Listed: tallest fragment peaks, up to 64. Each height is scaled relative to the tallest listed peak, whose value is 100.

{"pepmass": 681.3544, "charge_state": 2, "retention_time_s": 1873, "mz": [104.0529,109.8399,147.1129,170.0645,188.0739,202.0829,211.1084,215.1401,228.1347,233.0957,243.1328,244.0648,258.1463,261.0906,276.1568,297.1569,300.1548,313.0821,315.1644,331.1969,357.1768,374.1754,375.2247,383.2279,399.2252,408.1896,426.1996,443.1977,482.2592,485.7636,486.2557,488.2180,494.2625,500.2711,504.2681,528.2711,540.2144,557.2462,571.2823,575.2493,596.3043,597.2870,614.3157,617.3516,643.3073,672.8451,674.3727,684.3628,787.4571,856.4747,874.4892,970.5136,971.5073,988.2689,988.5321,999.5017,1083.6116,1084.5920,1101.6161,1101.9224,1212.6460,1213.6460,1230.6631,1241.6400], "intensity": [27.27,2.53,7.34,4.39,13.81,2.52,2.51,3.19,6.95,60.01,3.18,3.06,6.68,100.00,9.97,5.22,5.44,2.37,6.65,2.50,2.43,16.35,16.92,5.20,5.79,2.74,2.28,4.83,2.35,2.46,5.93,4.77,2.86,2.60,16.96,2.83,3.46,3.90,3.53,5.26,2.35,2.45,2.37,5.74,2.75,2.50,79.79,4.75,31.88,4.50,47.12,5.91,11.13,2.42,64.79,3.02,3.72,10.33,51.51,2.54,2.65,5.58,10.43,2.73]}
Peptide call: MELNSIGLEVEK
Estimated confidence: 99%
Next best: none
Precursor error: +2.5 ppm; Intensity explained: 87%; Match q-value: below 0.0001; Protein match: Ferritin Dps family protein (Celly_2509, F0RI45); Protein's organism: Cellulophaga lytica; Residues whose order the peaks leave open: none
Explained peaks: y1+ (147.1129), y2+ (276.1568), y3+ (375.2247), y4+ (504.2681), y5+ (617.3516), y6+ (674.3727), y7+ (787.4571), y8+ (874.4892), y9+ (988.5321), y10+ (1101.6161), y11+ (1230.6631), b2+ (261.0906), b3+ (374.1754), b4+ (488.2180), b5+ (575.2493), y2-H2O+ (258.1463), y4-H2O+ (486.2557), y8-H2O+ (856.4747), y9-H2O+ (970.5136), y9-NH3+ (971.5073), y9-H2O++ (485.7636), y10-H2O+ (1083.6116), y10-NH3+ (1084.5920), y11-H2O+ (1212.6460), a2+ (233.0957), precursor-NH3++ (672.8451), internal-NS (202.0829), internal-EL-CO (215.1401), internal-LN (228.1347), internal-EL (243.1328), internal-LNS-H2O (297.1569), internal-GLE (300.1548), internal-LNS (315.1644), internal-ELN (357.1768), internal-GLEV (399.2252), immonium M (104.0529)

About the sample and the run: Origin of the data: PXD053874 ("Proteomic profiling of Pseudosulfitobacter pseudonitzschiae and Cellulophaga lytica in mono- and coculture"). Species listed for the study: Cellulophaga lytica and Pseudosulfitobacter pseudonitzschiae. Cells harvested from RMAR agar plates, lysed in SDS/DTT buffer by sonication, digested using protein aggregation capture on microparticles; nano-LC (nLC1000) Orbitrap Exploris 480 data-dependent MS/MS, label-free quantification with MaxQuant. The sample: material: cells from agar colonies; medium: RMAR agar (1.2% agar). Digestion enzyme: trypsin. Instrument and fragmentation method: Orbitrap Exploris 480, HCD.